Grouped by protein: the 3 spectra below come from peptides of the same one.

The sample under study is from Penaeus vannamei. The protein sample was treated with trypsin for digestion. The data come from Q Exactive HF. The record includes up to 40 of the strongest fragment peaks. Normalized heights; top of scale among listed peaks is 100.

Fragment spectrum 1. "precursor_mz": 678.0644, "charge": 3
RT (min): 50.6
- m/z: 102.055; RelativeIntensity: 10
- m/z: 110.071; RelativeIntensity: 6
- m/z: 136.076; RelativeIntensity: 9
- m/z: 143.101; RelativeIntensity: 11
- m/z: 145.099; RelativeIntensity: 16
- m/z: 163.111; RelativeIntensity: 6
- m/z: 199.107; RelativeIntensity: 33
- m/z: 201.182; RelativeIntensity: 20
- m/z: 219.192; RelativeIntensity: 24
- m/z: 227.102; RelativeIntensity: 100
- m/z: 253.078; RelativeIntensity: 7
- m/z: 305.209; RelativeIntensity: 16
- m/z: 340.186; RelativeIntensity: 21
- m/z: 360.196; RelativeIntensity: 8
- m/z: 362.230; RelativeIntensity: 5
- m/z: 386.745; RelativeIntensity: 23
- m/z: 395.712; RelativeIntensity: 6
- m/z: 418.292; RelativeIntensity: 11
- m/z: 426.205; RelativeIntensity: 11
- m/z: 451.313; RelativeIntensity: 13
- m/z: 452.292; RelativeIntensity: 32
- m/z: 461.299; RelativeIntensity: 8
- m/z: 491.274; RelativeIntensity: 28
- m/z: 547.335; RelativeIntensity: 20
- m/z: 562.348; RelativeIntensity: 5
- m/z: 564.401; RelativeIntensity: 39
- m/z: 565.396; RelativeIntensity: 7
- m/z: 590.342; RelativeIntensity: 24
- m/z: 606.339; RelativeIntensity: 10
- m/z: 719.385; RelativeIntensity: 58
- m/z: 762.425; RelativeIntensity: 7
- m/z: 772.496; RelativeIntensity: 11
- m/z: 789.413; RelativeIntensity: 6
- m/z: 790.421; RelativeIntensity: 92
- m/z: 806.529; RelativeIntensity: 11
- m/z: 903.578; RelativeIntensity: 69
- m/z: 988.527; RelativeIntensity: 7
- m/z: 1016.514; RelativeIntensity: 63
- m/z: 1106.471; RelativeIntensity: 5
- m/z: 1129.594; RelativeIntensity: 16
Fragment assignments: Imm-E 102.055; internal-PE-28 199.107; internal-PE 227.102; tag ion 305.209; internal-PEL 340.186; b1 362.230; y5^2+ 452.292; b2 491.274; a3 562.348; y2 564.401; b3 590.342; b4 719.385; a5 762.425; b5 790.421; y4 806.529; y5 903.578; a7 988.527; b7 1016.514; b8 1129.594
Possible peptides:
#1 [iTRAQ8plex]-GEVEAPELPEIK[iTRAQ8plex]L, very strong, 99%

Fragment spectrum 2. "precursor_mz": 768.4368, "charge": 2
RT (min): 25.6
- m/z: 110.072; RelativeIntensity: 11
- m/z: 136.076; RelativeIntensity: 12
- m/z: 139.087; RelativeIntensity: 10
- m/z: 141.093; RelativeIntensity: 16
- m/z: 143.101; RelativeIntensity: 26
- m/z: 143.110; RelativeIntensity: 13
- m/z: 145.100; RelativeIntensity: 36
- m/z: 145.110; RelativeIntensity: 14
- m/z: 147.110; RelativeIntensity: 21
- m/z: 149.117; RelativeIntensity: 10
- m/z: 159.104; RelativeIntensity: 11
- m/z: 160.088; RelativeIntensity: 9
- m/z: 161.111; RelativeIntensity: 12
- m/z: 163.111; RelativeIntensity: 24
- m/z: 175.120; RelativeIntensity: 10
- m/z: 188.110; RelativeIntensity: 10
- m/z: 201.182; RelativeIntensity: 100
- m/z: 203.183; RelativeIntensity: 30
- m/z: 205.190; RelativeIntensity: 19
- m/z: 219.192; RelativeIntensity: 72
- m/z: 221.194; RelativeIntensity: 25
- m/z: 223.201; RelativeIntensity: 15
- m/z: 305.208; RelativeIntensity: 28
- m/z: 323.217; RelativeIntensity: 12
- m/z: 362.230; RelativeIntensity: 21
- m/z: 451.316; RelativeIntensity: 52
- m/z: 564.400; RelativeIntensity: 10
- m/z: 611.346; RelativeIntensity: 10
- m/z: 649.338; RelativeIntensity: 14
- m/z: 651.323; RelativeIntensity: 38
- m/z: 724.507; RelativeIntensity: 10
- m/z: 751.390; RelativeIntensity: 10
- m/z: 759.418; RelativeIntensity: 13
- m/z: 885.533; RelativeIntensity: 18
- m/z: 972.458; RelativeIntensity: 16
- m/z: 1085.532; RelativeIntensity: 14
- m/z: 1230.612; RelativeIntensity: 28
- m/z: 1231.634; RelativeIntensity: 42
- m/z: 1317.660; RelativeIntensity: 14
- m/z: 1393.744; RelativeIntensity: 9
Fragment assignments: Imm-Y 136.076; b1 362.230; y1 451.316; y2 564.400; b4 651.323; prec-18^2+ 759.418; y5 885.533; b7 972.458; b8 1085.532
Possible peptides:
#1 [iTRAQ8plex]-GSSN[Deamidated]SYAIK[iTRAQ8plex], strong, 90%

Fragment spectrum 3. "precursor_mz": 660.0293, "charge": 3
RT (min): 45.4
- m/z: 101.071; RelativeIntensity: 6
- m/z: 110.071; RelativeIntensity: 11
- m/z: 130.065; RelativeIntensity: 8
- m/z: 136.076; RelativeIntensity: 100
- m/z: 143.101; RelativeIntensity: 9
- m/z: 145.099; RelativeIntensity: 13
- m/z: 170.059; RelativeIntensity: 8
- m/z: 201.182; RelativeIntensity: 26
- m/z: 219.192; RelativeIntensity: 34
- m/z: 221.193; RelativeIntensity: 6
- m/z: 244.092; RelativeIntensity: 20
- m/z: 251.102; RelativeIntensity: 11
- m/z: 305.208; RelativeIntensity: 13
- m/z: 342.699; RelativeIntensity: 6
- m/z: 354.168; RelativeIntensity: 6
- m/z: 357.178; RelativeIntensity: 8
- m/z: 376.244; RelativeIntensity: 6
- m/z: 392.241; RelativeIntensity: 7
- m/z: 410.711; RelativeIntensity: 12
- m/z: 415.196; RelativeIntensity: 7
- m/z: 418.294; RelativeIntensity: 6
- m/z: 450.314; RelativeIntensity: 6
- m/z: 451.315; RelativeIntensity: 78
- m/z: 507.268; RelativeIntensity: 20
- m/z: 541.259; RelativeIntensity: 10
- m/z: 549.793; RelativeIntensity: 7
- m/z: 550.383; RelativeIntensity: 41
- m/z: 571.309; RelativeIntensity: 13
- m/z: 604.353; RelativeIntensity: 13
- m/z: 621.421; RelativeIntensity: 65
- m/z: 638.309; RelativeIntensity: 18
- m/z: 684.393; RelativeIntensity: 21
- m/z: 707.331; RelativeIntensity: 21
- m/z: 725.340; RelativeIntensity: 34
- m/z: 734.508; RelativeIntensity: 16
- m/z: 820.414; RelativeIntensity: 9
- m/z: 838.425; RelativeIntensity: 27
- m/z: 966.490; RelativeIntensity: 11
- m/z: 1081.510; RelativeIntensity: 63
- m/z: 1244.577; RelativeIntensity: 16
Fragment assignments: Imm-Q 101.071; Imm-Y 136.076; internal-QD 244.092; tag ion 305.208; internal-LQD 357.178; b1 392.241; y1 451.315; b2 507.268; y2 550.383; y3 621.421; b3 638.309; b4-18 707.331; b4 725.340; y4 734.508; b5-18 820.414; b5 838.425; b6 966.490; b7 1081.510; b8 1244.577
Possible peptides:
#1 [iTRAQ8plex]-SDMSLQDYIAVK[iTRAQ8plex], very strong, 99%

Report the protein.
Small ribosomal subunit protein uS7 domain-containing protein (C7M84_023744, A0A423U2Y2).

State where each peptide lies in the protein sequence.
GEVEAPELPEIKL (13-25), SDMSLQDYIAVK (37-48), GSSNSYAIK (189-197).

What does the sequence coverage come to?
16% coverage, from 34 of 210 residues.